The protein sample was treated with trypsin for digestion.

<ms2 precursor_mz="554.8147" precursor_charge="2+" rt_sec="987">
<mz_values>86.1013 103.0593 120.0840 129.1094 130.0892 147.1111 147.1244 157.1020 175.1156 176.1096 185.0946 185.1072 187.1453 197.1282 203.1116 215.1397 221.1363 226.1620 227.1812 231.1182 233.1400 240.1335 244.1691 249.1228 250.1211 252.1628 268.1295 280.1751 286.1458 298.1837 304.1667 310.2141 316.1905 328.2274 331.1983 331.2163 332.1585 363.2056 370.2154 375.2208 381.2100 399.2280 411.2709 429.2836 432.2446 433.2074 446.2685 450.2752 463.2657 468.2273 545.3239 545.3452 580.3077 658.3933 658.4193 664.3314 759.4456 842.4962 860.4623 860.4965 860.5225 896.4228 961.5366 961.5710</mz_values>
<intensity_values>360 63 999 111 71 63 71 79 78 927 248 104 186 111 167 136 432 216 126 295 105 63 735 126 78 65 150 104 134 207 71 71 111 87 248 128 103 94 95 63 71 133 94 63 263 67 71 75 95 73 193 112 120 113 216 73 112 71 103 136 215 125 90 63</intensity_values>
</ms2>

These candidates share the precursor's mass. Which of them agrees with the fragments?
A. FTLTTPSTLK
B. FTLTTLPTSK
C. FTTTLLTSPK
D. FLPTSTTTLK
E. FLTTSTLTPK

Choice C (FTTTLLTSPK).

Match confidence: 99%
Explained peaks: a1 120.0840, y1-NH3 130.0892, y1 147.1111, internal SP 185.0946, internal TL-CO 187.1453, internal TL-H2O 197.1282, internal TL 215.1397, a2 221.1363, b2-H2O 231.1182, y2 244.1691, b2 249.1228, internal TLL-H2O 310.2141, internal TTL 316.1905, internal TLL 328.2274, y3 331.1983, b3-H2O 332.1585, internal LTSP 399.2280, y4 432.2446, b4-H2O 433.2074, y5 545.3239, y6 658.4193, y7 759.4456, y8-H2O 842.4962, y8 860.4965, y9 961.5710